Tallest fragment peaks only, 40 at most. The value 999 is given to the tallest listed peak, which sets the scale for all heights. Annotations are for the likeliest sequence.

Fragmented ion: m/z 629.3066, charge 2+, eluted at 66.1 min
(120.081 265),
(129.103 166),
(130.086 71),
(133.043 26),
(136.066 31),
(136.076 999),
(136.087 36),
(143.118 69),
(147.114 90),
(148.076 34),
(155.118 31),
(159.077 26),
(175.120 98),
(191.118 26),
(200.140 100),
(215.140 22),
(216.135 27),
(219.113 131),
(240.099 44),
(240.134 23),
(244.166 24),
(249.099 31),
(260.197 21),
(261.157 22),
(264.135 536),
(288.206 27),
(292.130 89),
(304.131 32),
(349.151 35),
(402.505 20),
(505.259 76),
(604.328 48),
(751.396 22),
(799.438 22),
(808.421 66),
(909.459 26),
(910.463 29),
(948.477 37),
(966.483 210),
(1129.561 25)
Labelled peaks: 175.12 [y1], 288.21 [y2], 505.26 [y4], 604.33 [y5], 751.40 [y6], 808.42 [y7], 909.46 [y8], 966.48 [y9], 1129.56 [y10], 292.13 [b2], 349.15 [b3], 948.48 [y9-18], 264.14 [a2], 159.08 [internal-GT], 120.08 [immonium F], 133.04 [immonium C(cam)], 136.08 [immonium Y], 910.46 [y8 iso1]
Best match: (cam)-AYGTGFVGC(cam)LR (prob. 85%)
Elemental formula: C55H84N16O16S | Error: +1.2 ppm | Bond coverage: 9 of 10 | Protein: Agrin (AGRN, O00468) | Residues: 2031-2041 | Measured neutral mass: 1256.599 Da

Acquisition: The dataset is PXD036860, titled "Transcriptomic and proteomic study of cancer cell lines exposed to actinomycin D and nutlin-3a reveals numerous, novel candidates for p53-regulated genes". Source organism: Homo sapiens. The sample: strain: A549; time: 48 h; medium: DMEM + 10% FBS 24 h, then serum-free DMEM 24 h. Digestion of the proteins employed trypsin. Mass spectrometer Q Exactive, fragmentation HCD.